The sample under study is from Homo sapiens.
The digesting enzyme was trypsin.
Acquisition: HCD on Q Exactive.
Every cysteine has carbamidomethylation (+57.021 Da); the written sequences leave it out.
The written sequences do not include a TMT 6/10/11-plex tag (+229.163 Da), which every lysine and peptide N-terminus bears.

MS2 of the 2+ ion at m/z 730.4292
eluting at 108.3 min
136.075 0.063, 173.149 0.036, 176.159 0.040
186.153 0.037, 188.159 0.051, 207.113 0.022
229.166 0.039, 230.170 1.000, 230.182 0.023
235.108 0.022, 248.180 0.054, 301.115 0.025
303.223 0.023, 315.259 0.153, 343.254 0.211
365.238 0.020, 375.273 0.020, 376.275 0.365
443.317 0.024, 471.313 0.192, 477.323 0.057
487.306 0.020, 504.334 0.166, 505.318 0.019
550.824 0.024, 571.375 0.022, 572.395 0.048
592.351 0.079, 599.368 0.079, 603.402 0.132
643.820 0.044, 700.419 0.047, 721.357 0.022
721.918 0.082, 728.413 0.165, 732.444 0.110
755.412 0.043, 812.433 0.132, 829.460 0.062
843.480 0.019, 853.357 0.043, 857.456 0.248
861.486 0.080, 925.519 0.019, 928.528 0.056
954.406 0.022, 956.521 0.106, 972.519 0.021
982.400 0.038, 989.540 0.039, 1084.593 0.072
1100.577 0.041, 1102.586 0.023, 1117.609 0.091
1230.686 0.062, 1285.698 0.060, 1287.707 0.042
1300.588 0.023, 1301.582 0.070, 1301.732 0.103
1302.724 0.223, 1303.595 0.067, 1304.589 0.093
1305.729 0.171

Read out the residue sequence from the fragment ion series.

For precursor m/z 730.4292 and charge 2+: neutral mass 1458.844 Da.

y series, C-terminal end first, starting from the mass of water plus a proton (19.018):
y1 376.275: +357.257 = K(+229.16)
y2 504.334: +128.059 = Q
y3 603.402: +99.068 = V
y4 732.444: +129.042 = E
y5 861.486: +129.042 = E
y6 989.540: +128.054 = Q
y7 1117.609: +128.069 = Q
From the final y ion to the whole peptide (MH+): 342.24 = L/I with the terminal +229.16

b series, N-terminal residue first, counted from a proton (1.007):
b1 343.254: +342.247 = L/I with the terminal +229.16
b2 471.313: +128.059 = Q
b3 599.368: +128.055 = Q
b4 728.413: +129.045 = E
b5 857.456: +129.043 = E
b6 956.521: +99.065 = V
The last b ion falls 485.32 short of MH+ minus water, which corresponds to a gap that may be K(+229.16) + Q (this step gives no order)

With a calculated mass of 1458.845 Da, LQQEEVQK is the matched peptide. Caveat: nothing in these steps tells L from I.

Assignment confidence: very strong
Fragment assignments:
230.170  cleaved tag
315.259  a1
343.254  b1
376.275  y1
443.317  a2
471.313  b2
487.306  y2-NH3
504.334  y2
571.375  a3
599.368  b3
603.402  y3
700.419  a4
721.918  parent-NH3^2+
728.413  b4
732.444  y4
829.460  a5
843.480  y5-H2O
857.456  b5
861.486  y5
928.528  a6
956.521  b6
972.519  y6-NH3
989.540  y6
1100.577  y7-NH3
1117.609  y7